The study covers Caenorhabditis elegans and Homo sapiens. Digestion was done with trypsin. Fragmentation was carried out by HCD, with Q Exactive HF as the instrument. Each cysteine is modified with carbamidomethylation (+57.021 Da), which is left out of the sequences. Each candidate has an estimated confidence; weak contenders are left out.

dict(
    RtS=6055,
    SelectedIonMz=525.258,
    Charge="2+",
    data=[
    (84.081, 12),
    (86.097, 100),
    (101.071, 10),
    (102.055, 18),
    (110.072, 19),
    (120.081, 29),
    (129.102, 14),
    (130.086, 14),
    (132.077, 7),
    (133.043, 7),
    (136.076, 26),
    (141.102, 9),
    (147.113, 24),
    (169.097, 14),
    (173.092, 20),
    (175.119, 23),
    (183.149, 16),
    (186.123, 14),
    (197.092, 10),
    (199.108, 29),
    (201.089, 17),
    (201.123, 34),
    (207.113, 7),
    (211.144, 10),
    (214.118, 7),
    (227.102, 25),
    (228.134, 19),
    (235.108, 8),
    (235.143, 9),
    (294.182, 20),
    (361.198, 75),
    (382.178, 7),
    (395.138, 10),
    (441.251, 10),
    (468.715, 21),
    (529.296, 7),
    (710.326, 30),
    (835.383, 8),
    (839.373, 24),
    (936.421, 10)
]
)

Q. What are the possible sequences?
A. LPESFDWR (99%)

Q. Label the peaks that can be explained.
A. 86.097 = imm L/I | 361.198 = y(2) | 710.326 = y(5) | 199.108 = internal PE-CO | 120.081 = imm F | 227.102 = internal PE | 839.373 = y(6) | 175.119 = y(1) | 468.715 = y(7)++ | 102.055 = imm E | 183.149 = a(2) | 211.144 = b(2) | 936.421 = y(7) | 235.108 = internal SF | 207.113 = internal SF-CO

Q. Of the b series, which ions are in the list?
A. b2.

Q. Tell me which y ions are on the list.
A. y1, y2, y5, y6 and y7.

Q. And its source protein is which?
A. Cathepsin F (tag-196, O16454, Caenorhabditis elegans), residues 264 to 271.

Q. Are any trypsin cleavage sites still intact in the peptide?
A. None present.